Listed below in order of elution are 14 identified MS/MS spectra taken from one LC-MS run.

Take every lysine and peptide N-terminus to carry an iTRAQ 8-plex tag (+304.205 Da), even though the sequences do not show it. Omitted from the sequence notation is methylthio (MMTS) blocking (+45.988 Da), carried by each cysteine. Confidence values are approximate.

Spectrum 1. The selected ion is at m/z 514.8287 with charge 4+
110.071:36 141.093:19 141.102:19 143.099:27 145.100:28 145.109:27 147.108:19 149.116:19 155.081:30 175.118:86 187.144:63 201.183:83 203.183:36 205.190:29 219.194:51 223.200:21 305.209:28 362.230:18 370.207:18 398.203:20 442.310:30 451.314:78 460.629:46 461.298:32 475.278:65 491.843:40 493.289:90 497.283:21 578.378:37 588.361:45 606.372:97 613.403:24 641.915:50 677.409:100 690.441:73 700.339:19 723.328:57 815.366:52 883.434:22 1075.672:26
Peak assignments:
y1: 451.31
y2++: 442.31
y3++: 491.84
y6++: 613.40
y7++: 641.92
y8++: 690.44
y8+++: 460.63
b2: 493.29
b3: 606.37
b4: 677.41
b2-H2O: 475.28
b3-H2O: 588.36
a3: 578.38
int PG: 155.08
int PGSGV: 398.20
intact tag: 305.21
Peptide: TSLAPGSGVVKK
P(correct): 0.99
Alternative assignments: none close
Explained intensity: 51%

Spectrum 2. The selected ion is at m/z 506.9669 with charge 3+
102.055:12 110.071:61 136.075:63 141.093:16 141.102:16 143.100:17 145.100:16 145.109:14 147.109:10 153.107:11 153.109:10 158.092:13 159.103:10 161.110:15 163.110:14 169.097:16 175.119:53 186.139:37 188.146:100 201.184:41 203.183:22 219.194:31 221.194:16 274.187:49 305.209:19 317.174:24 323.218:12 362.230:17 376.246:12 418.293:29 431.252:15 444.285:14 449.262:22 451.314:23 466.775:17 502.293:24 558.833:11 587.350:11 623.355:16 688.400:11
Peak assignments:
y1: 175.12
y2: 274.19
y5: 587.35
y6: 688.40
b6++: 466.78
b7++: 502.29
b8++: 558.83
b9++: 623.36
y1-NH3: 158.09
imm E: 102.06
intact tag: 305.21
Peptide: RIGEATALEVR
P(correct): 0.99
Alternative assignments: none close
Explained intensity: 25%

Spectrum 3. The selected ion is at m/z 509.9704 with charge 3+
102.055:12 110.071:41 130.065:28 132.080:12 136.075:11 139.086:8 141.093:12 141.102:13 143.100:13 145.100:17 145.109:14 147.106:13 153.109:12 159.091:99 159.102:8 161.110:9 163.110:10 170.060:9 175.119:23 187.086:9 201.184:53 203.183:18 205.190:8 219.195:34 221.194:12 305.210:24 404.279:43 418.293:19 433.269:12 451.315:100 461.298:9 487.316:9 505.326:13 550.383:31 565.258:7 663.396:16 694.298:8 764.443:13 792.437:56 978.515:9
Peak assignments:
y1: 451.32
y2: 550.38
b1: 404.28
b2: 505.33
b4: 663.40
b5: 792.44
b6: 978.52
b2-H2O: 487.32
a5: 764.44
imm E: 102.06
imm W: 159.09
intact tag: 305.21
Peptide: VTTGEWVK
P(correct): 0.99
Alternative assignments: none close
Explained intensity: 49%

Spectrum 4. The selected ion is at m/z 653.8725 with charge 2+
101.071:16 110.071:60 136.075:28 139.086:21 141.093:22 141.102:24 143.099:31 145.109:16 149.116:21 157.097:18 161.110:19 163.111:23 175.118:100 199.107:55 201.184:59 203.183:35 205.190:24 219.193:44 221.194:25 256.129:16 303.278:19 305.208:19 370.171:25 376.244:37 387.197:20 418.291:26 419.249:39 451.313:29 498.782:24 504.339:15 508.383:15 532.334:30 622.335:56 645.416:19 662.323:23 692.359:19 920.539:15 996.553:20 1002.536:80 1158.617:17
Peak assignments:
y1: 175.12
y3: 387.20
y5: 662.32
b1: 419.25
b2: 532.33
b3: 645.42
b5: 920.54
y3-NH3: 370.17
a2: 504.34
imm Q: 101.07
intact tag: 305.21
Peptide: NLIFQPDR
P(correct): 0.99
Alternative assignments: none close
Explained intensity: 27%

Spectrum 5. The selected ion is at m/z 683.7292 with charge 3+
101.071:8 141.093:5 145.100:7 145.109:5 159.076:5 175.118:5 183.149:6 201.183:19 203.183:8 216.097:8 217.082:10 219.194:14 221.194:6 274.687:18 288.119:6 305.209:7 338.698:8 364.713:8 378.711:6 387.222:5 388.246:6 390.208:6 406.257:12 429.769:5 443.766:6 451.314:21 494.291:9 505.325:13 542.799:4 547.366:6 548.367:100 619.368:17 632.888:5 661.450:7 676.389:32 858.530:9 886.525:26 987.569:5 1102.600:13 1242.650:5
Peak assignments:
y1: 451.31
y2: 548.37
y2++: 274.69
y3: 661.45
b1: 406.26
b2: 505.33
b3: 619.37
b4: 676.39
b6: 886.53
b7: 987.57
b8: 1102.60
y5-H2O: 858.53
y5-H2O++: 429.77
b10-H2O: 1242.65
int AS: 159.08
int SQ: 216.10
int TD: 217.08
int TDA: 288.12
imm Q: 101.07
intact tag: 305.21
Peptide: TVNGPITDASQLPK
P(correct): 0.99
Alternative assignments: none close
Explained intensity: 69%

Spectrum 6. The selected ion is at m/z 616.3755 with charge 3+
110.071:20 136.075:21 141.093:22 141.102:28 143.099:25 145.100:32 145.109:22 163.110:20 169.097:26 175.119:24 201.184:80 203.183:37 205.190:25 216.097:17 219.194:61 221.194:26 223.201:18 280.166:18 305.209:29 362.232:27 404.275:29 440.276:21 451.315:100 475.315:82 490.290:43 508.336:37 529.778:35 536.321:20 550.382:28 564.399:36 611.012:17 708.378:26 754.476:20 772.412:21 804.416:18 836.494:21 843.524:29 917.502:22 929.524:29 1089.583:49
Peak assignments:
y1: 451.32
y2: 550.38
b1: 362.23
b2: 475.32
b6: 843.52
b5-H2O: 754.48
intact tag: 305.21
Peptide: GIPLSAPAASQVK
P(correct): 0.90
Alternative assignments: none close
Explained intensity: 25%

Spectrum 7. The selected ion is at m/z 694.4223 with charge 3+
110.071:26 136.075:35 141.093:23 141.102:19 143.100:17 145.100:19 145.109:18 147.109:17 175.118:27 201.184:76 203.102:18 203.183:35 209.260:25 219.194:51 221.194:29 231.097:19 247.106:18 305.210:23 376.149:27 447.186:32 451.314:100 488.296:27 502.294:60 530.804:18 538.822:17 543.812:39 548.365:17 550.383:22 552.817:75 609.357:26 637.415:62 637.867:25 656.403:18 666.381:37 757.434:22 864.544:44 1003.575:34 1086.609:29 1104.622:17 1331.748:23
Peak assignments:
y1: 451.31
y2: 550.38
y3: 637.42
y6: 864.54
b7: 1003.58
b7++: 502.29
b8: 1104.62
b8++: 552.82
b9++: 609.36
b10++: 637.87
b11: 1331.75
b11++: 666.38
b8-H2O: 1086.61
b8-H2O++: 543.81
b13-H2O++: 757.43
int ET-CO: 203.10
int ET: 231.10
intact tag: 305.21
Peptide: RVLSGGETLGGLSVK
P(correct): 0.99
Alternative assignments: none close
Explained intensity: 53%

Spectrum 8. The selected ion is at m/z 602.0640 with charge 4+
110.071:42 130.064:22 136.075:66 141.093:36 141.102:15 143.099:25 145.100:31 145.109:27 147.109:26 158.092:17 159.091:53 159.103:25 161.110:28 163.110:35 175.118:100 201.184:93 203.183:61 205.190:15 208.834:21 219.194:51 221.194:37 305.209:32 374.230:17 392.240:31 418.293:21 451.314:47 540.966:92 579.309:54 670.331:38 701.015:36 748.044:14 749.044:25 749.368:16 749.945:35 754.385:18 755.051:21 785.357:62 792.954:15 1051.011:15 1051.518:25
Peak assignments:
y1: 175.12
y9+++: 540.97
y10+++: 579.31
b1: 392.24
b3: 670.33
b4: 785.36
y1-NH3: 158.09
imm Y: 136.08
imm W: 159.09
intact tag: 305.21
Peptide: SYDDIERDKQWWR
P(correct): 0.90
Alternative assignments: none close
Explained intensity: 38%

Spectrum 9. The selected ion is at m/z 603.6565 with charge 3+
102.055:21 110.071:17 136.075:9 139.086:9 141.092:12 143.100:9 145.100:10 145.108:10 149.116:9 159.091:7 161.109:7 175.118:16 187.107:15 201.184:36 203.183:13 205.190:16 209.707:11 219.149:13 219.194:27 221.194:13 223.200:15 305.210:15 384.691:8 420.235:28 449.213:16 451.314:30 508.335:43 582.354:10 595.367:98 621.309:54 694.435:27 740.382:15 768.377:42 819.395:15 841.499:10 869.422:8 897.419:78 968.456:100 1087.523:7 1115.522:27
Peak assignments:
y1: 451.31
y2: 508.34
y3: 595.37
y4: 694.44
y5: 841.50
b1: 420.24
b4: 621.31
b5: 768.38
b6: 897.42
b7: 968.46
b8: 1115.52
a5: 740.38
a6: 869.42
a8: 1087.52
int VS: 187.11
imm E: 102.06
intact tag: 305.21
Peptide: DSGGFEAFVSGK
P(correct): 0.99
Alternative assignments: none close
Explained intensity: 67%

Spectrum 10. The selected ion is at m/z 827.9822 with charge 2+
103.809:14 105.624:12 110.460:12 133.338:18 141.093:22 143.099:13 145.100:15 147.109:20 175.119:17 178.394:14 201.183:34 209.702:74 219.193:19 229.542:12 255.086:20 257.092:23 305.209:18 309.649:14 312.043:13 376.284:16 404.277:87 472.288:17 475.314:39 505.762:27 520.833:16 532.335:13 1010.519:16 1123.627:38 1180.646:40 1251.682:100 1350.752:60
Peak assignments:
y1: 175.12
y4: 472.29
y10: 1123.63
y11: 1180.65
y12: 1251.68
b1: 404.28
b2: 475.31
b3: 532.34
a1: 376.28
intact tag: 305.21
Peptide: VAGPPVIMNPISR
P(correct): 0.90
Alternative assignments: none close
Explained intensity: 45%

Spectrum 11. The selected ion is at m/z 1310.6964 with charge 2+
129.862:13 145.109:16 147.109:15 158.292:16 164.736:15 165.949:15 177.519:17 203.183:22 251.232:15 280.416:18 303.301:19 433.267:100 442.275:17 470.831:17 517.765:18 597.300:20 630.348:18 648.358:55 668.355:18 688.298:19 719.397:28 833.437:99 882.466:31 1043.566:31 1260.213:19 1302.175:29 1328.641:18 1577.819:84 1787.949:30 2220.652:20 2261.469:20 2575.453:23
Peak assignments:
y5: 597.30
y8: 882.47
y14: 1577.82
y16: 1787.95
b1: 433.27
b3: 648.36
b4: 719.40
b5: 833.44
b7: 1043.57
b3-H2O: 630.35
parent-NH3++: 1302.18
Peptide: QSQANPLPVEEQIATIYTGTR
P(correct): 0.90
Alternative assignments: none close
Explained intensity: 59%

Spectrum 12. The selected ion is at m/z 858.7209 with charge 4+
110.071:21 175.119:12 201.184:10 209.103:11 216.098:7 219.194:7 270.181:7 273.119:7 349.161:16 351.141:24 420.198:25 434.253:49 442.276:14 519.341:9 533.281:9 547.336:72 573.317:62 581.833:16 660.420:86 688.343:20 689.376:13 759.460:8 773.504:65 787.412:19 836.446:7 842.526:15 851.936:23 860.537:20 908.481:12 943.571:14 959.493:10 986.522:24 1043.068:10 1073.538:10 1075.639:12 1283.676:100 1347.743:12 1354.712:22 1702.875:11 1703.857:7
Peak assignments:
y1: 175.12
y4: 442.28
y5: 573.32
y6: 688.34
y7: 787.41
y9: 959.49
y10: 1073.54
y12: 1283.68
y13: 1354.71
y16: 1702.88
y16++: 851.94
y17++: 908.48
y19++: 986.52
y20++: 1043.07
b1: 434.25
b2: 547.34
b3: 660.42
b4: 773.50
b5: 860.54
b10: 1347.74
b5-H2O: 842.53
b6-H2O: 943.57
a2: 519.34
int HA: 209.10
int TN: 216.10
int IGV: 270.18
int SGQ: 273.12
int PNH: 349.16
int PNHA: 420.20
imm H: 110.07
Peptide: EIILSTNSGQIGVLPNHAPINTAVDMGPLR
P(correct): 0.99
Alternative assignments: none close
Explained intensity: 87%

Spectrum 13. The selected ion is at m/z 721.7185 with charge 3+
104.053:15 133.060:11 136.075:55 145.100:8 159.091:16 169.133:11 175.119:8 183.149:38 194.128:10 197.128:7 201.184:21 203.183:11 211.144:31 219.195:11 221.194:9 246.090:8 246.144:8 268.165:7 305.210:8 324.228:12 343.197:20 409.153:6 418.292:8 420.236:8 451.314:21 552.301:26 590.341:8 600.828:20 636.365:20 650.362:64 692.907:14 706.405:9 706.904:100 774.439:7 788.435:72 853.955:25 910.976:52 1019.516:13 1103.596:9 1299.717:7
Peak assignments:
y1: 133.06
y2: 246.14
y3: 343.20
b3: 590.34
b7: 1103.60
b7++: 552.30
b8++: 600.83
b9: 1299.72
b9++: 650.36
b10++: 706.90
b11++: 788.44
b12++: 853.96
b13++: 910.98
int PV-CO: 169.13
int PL-CO: 183.15
int PV: 197.13
int PL: 211.14
int MN: 246.09
int YMN: 409.15
imm M: 104.05
imm Y: 136.08
intact tag: 305.21
Peptide: GIDRDLEPVLYMNPLN
P(correct): 0.99
Alternative assignments: none close
Explained intensity: 74%

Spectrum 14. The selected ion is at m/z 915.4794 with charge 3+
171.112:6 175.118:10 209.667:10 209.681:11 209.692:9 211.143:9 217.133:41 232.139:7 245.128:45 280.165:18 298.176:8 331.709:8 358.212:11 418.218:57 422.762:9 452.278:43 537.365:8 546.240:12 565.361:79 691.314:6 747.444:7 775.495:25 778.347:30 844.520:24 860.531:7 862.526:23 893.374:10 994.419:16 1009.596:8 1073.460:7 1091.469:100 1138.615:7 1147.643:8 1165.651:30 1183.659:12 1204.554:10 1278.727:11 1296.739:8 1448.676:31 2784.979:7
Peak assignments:
y1: 175.12
y2: 232.14
y3: 418.22
y6: 691.31
y7: 778.35
y8: 893.37
y9: 994.42
y10: 1091.47
y10++: 546.24
y11: 1204.55
y13: 1448.68
b1: 452.28
b2: 565.36
b4: 775.50
b5: 862.53
b6: 1009.60
b8: 1183.66
b9: 1296.74
y10-H2O: 1073.46
b5-H2O: 844.52
b8-H2O: 1165.65
b9-H2O: 1278.73
a2: 537.37
int LP: 211.14
int PF-CO: 217.13
int PF: 245.13
int PLS-H2O: 280.17
int PLS: 298.18
int LPF: 358.21
Peptide: FLPLSFSSLPFLPTDSSADWGR
P(correct): 0.99
Alternative assignments: none close
Explained intensity: 89%

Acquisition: Source organism: Triticum aestivum. Enzyme: trypsin. The instrument in this experiment was Q Exactive HF.